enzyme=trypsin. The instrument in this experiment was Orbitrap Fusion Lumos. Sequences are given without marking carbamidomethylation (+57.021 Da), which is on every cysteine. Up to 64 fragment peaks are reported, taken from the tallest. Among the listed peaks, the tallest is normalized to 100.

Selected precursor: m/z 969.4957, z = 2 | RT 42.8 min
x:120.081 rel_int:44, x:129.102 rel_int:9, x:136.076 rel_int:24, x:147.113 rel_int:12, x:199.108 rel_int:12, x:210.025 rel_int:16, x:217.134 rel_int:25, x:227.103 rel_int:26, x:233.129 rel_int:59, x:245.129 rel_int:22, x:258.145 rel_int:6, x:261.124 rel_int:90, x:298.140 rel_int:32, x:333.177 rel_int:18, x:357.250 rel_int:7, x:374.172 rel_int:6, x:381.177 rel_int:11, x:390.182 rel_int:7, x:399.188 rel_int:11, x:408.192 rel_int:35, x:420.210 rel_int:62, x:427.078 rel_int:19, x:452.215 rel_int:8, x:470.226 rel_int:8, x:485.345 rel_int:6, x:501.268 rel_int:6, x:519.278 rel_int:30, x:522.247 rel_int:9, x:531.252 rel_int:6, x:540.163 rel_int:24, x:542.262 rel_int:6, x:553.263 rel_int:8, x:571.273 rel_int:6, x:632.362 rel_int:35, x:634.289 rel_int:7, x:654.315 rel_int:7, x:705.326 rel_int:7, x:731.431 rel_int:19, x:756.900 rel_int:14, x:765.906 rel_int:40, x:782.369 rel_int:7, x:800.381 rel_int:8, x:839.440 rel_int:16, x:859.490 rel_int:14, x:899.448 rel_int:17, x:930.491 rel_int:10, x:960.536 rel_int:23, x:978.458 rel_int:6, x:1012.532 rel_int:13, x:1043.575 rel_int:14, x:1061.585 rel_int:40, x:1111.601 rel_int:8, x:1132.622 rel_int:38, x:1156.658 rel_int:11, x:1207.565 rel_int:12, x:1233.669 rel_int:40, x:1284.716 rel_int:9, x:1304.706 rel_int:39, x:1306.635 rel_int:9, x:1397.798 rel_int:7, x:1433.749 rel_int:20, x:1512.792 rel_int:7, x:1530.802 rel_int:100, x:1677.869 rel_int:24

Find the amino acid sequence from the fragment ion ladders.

The precursor, m/z 969.4957 with charge state 2+, has neutral mass 1936.977 Da.

The y-ion series, read from the C-terminus, with a start of 19.018 (water plus a proton):
y1 147.113: +128.095 = K
y? 333.177: +186.064 = a gap, perhaps W, or A + D, or E + G
y? 420.210: +87.033 = S
y? 519.278: +99.068 = V
y? 632.362: +113.084 = L/I
y? 731.431: +99.069 = V
y? 859.490: +128.059 = Q
y? 960.536: +101.046 = T
y? 1061.585: +101.049 = T
y? 1132.622: +71.037 = A
y? 1233.669: +101.047 = T
y? 1304.706: +71.037 = A
y? 1433.749: +129.043 = E
y? 1530.802: +97.053 = P
y? 1677.869: +147.067 = F
Beyond the last y ion, up to the whole peptide (MH+): 260.12 = a gap, perhaps L/I + M(+15.99), or P + Y

b ladder as read from the N-terminus, with a proton (1.007) as the base:
b2 261.124: +260.117 = a gap, perhaps L/I + M(+15.99), or P + Y
b3 408.192: +147.068 = F
b5 634.289: +226.097 = a gap, perhaps E + P
b6 705.326: +71.037 = A
b? 978.458: +273.132 = a gap, perhaps C(+57.02) + L/I
b? 1207.565: +229.107 = a gap, perhaps Q + T
b? 1306.635: +99.070 = V

Sequence with mass gaps: (260.117 Da)FPEATATTQVLVS(186.064 Da)K. L = Leu or Ile.

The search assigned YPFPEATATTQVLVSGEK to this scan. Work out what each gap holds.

260.117: YP, 260.116 by calculation
186.064: GE, 186.064 by calculation
Calculated mass 1936.978 Da; observed 1936.977 Da.

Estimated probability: 0.99
Ions assigned: 120.08 (F immonium); 129.10 (y1-H2O); 136.08 (Y immonium); 147.11 (y1); 199.11 (internal PE-CO); 217.13 (internal PF-CO); 227.10 (internal PE); 233.13 (a2); 245.13 (internal PF); 258.15 (y2-H2O); 261.12 (b2); 298.14 (internal PEA); 333.18 (y3); 374.17 (internal FPE); 390.18 (b3-H2O); 399.19 (internal PEAT); 408.19 (b3); 420.21 (y4); 470.23 (internal PEATA); 501.27 (y5-H2O); 519.28 (y5); 542.26 (internal PFPEA); 571.27 (internal PEATAT); 632.36 (y6); 634.29 (b5); 705.33 (b6); 731.43 (y7); 756.90 (y15-H2O^2); 765.91 (y15^2); 839.44 (y16^2); 859.49 (y8); 960.54 (y9); 978.46 (b9); 1043.58 (y10-H2O); 1061.59 (y10); 1132.62 (y11); 1207.57 (b11); 1233.67 (y12); 1304.71 (y13); 1306.64 (b12); 1433.75 (y14); 1512.79 (y15-H2O); 1530.80 (y15); 1677.87 (y16)